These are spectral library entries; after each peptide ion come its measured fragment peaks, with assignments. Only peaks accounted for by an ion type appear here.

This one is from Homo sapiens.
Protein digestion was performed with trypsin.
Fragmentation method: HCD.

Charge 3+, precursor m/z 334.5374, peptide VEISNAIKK
72.081 / 999 = immonium V
74.061 / 30 = y1^2+
84.045 / 47 = immonium E-H2O
84.081 / 148 = immonium K-NH3
86.097 / 557 = immonium L/I
87.056 / 26 = immonium N
102.055 / 75 = immonium E
129.102 / 223 = y1-H2O
130.086 / 91 = y1-NH3
147.113 / 160 = y1
186.087 / 12 = internal-NA
201.123 / 223 = a2
202.082 / 39 = internal-SN
229.118 / 88 = b2
242.187 / 35 = internal-IK
257.197 / 30 = y2-H2O
273.119 / 112 = internal-SNA
275.207 / 106 = y2
299.172 / 18 = internal-NAI
322.192 / 12 = y6-NH3^2+
330.706 / 19 = y6^2+
386.201 / 35 = internal-ISNA
387.251 / 18 = y7^2+
388.291 / 45 = y3
442.763 / 39 = y8-H2O^2+
459.327 / 55 = y4
556.352 / 16 = y5-NH3
573.373 / 59 = y5
643.377 / 32 = y6-NH3
660.403 / 271 = y6
Est. probability: 99%

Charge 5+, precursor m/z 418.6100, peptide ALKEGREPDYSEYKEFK
120.082 / 204 = immonium F
129.104 / 822 = y1-H2O
130.088 / 99 = y1-NH3
136.077 / 999 = immonium Y
147.114 / 140 = y1
157.135 / 304 = a2
185.130 / 92 = b2
189.089 / 166 = internal-SE-CO
217.085 / 99 = internal-SE
242.188 / 54 = internal-LK
251.106 / 54 = internal-YS
292.168 / 65 = internal-YK
294.184 / 243 = y2
357.698 / 230 = y5^2+
392.723 / 312 = b7^2+
403.201 / 32 = internal-EYK-H2O
405.220 / 92 = y3-H2O
413.215 / 310 = y6-H2O^2+
421.211 / 54 = internal-EYK
422.219 / 62 = y6^2+
423.231 / 99 = y3
465.736 / 441 = y7^2+
489.760 / 94 = b9-H2O^2+
498.764 / 511 = b9^2+
547.271 / 125 = y8^2+
550.256 / 48 = internal-EYKE
551.327 / 125 = y4
592.947 / 86 = y14^3+
714.389 / 210 = y5
843.437 / 32 = y6
930.464 / 116 = y7
Est. probability: 90%

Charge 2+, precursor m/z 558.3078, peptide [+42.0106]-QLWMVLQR
143.083 / 139 = a1
158.093 / 43 = y1-NH3
159.093 / 291 = immonium W
171.077 / 999 = b1
175.120 / 320 = y1
242.152 / 56 = internal-LQ
266.151 / 51 = b2-H2O
272.177 / 186 = internal-LW-CO
284.163 / 323 = b2
286.152 / 39 = y2-NH3
300.172 / 188 = internal-LW
303.180 / 153 = y2
399.237 / 62 = y3-NH3
416.264 / 270 = y3
470.243 / 160 = b3
515.334 / 441 = y4
646.375 / 953 = y5
832.451 / 539 = y6
945.538 / 199 = y7
Est. probability: 99%

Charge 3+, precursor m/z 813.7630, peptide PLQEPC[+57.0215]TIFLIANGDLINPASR
101.071 / 82 = immonium Q
102.055 / 92 = immonium E
120.081 / 999 = immonium F
175.119 / 189 = y1
183.149 / 165 = a2
187.144 / 80 = internal-TI-CO
199.180 / 283 = internal-LI-CO
215.140 / 88 = internal-TI
227.176 / 90 = internal-LI
228.135 / 77 = internal-IN
242.150 / 65 = internal-LQ
339.203 / 70 = b3
430.242 / 328 = y4
468.245 / 204 = b4
544.285 / 559 = y5
657.362 / 328 = y6
770.450 / 176 = y7
826.393 / 65 = b7
868.437 / 84 = y8-NH3
885.471 / 209 = y8
939.456 / 366 = b8
942.492 / 250 = y9
1039.514 / 74 = y10-NH3
1056.548 / 429 = y10
1086.535 / 388 = b9
1110.542 / 220 = y11-NH3
1127.582 / 468 = y11
1181.614 / 62 = b10-H2O
1199.606 / 253 = b10
Est. probability: 99%